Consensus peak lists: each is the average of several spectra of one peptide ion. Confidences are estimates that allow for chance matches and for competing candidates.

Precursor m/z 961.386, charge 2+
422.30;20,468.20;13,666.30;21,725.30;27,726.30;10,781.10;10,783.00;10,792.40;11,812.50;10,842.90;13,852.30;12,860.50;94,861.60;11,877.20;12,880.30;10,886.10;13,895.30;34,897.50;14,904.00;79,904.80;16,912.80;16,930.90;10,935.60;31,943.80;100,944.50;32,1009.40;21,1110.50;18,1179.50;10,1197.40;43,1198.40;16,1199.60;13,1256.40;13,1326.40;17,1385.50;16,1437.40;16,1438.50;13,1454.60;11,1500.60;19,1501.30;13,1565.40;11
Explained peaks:
  422.30 y4
  666.30 y6 +ED
  895.30 y8 +ND
  1110.50 y10 +TN
  1197.40 y11 +S
  1326.40 y12 +E
  1454.60 y13 +Q
  860.50 y15++ +HQ
  904.00 y16++ +S
  468.20 b4
  725.30 b6 +QE
  812.50 b7 +S
  1256.40 b11
  1385.50 b12 +E
  1500.60 b13 +D
  1179.50 y11-H2O
  783.00 y14-H2O++
  1009.40 y9 or b9-H2O
  726.30 b6 13C
  1198.40 y11 13C
Ranked matches: {"DSHQQESTNNDEDSTSK": "very high"}
Mods: none; Monoisotopic mass: 1920.7569 Da; Cleavages seen: 10 of 16

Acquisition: Sample organism: Rattus norvegicus. Frag. method: CID. Fragment masses are of low resolution, good to about 0.5 m/z.